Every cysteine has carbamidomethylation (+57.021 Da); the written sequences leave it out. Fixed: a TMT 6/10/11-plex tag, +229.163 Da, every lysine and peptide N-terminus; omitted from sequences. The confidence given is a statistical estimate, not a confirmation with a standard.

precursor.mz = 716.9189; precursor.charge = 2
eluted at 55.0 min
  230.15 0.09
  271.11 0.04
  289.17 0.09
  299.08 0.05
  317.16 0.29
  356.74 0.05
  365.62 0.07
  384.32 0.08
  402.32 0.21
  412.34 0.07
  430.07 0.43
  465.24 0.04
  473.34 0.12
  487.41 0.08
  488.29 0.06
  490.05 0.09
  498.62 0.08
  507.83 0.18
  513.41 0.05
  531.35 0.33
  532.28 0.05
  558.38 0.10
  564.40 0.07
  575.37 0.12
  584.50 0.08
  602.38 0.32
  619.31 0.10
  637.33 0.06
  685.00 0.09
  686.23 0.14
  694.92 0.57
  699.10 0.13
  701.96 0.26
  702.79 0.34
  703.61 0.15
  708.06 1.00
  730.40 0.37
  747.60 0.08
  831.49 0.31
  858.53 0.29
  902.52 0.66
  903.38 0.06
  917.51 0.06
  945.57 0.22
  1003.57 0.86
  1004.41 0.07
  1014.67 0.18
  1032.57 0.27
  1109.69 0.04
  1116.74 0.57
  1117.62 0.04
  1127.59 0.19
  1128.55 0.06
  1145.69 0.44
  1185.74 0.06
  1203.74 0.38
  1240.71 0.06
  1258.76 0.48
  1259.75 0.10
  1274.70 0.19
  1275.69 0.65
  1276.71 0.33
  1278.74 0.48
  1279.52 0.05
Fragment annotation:
271.11: y(2)-NH3
289.17: a(1)
317.16: b(1)
384.32: y(3)-NH3
402.32: a(2)
412.34: b(2)-H2O
488.29: y(4)
513.41: b(3)-H2O
531.35: b(3)
532.28: b(3) 13C
558.38: y(5)-NH3
575.37: y(5)
584.50: b(4)-H2O
602.38: b(4)
708.06: p-H2O^2
730.40: b(5)
831.49: y(7)
858.53: b(6)
902.52: y(8)
903.38: y(8) 13C
917.51: a(7)
945.57: b(7)
1003.57: y(9)
1004.41: y(9) 13C
1032.57: b(8)
1116.74: y(10)
1127.59: b(9)-H2O
1145.69: b(9)
1240.71: b(10)-H2O
1258.76: b(10)
1259.75: b(10) 13C
Possible sequences:
1. SLTAQQSSLIR | 0.99
Theoretical neutral mass: 1431.8248 Da; Explained intensity: 58%; Backbone bonds with an ion: 10 of 10; Source protein: E3 ubiquitin-protein ligase UHRF1 (UHRF1, Q96T88); Species: Homo sapiens; Order not shown by the fragments: none

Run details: Material from Homo sapiens was analysed. Sample conditions: fraction: 2. Digested with trypsin. Instrument: Orbitrap Fusion Lumos, CID. Fragment m/z values are accurate only to about 0.5.